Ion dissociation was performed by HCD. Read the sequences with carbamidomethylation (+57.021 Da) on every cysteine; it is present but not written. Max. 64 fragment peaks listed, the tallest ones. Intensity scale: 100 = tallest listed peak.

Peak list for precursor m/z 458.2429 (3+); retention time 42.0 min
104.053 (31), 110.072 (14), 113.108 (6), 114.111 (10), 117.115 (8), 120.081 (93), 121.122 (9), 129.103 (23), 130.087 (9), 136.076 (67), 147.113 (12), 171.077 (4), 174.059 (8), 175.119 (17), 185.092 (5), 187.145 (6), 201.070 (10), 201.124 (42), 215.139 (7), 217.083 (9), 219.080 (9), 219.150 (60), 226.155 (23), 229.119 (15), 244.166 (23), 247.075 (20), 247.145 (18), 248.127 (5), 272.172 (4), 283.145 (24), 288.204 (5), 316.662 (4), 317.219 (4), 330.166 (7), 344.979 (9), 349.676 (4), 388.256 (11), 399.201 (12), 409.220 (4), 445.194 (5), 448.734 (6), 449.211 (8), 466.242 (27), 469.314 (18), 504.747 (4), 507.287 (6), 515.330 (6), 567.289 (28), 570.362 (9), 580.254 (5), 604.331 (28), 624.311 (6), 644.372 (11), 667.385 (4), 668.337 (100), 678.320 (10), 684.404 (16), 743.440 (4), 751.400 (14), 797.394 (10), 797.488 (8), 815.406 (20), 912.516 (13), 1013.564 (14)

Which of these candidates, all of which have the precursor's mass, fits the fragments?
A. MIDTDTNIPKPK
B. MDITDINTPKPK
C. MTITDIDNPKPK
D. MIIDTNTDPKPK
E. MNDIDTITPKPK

The answer is B. How many b and y ions match? 7 for A, 10 for B, 3 for C, 3 for D and 4 for E.

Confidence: almost certain
Annotation:
| m/z | ion |
|---|---|
| 147.113 | y1 |
| 244.166 | y2 |
| 469.314 | y4 |
| 570.362 | y5 |
| 684.404 | y6 |
| 797.488 | y7 |
| 912.516 | y8 |
| 1013.564 | y9 |
| 507.287 | y9++ |
| 247.075 | b2 |
| 129.103 | y1-H2O |
| 130.087 | y1-NH3 |
| 226.155 | y2-H2O |
| 667.385 | y6-NH3 |
| 219.080 | a2 |
| 104.053 | imm(M) |